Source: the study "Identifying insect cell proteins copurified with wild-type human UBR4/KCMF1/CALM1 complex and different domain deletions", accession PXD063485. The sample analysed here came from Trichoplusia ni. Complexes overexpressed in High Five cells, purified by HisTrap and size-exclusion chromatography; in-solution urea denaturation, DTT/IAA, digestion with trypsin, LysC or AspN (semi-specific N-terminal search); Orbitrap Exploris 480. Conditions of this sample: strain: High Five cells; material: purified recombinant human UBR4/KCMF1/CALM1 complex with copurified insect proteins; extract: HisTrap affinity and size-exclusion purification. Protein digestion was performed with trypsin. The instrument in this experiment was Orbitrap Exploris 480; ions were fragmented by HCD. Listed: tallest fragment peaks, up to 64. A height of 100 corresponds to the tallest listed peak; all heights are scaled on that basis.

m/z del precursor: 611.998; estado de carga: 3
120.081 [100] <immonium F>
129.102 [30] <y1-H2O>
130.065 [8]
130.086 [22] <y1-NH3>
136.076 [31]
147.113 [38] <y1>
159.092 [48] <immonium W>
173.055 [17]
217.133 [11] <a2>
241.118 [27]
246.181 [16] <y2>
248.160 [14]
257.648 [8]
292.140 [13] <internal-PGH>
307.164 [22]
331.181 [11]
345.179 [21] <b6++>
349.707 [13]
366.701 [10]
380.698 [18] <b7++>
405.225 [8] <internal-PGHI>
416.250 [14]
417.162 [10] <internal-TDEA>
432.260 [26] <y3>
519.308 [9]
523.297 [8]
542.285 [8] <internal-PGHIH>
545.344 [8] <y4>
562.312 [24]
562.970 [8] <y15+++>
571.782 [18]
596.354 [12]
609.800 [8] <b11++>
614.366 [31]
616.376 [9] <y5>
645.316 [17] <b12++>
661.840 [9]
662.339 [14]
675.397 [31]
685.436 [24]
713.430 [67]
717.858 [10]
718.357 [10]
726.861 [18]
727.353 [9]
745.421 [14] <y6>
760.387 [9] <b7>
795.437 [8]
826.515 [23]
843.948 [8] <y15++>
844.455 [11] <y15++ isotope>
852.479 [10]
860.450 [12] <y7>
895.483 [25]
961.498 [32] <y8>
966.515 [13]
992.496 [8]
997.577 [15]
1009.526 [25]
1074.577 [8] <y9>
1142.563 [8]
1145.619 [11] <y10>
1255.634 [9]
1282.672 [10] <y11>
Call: FPGHIHAITDEAIWVK
Posterior probability: 90%
Modifications: none; Formula: C87H128N22O22; Calculated monoisotopic mass: 1832.9574 Da; Explained intensity: 47%; Backbone bonds with an ion: 12 of 15; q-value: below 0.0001; Protein match: Sin3 histone deacetylase corepressor complex component SDS3 isoform X1 (LOC113508796, A0A7E5X3A2); Position in protein: 311-326; Species: Trichoplusia ni; Observed mass: 1832.972 Da; Residues the ladder does not order: P2-I5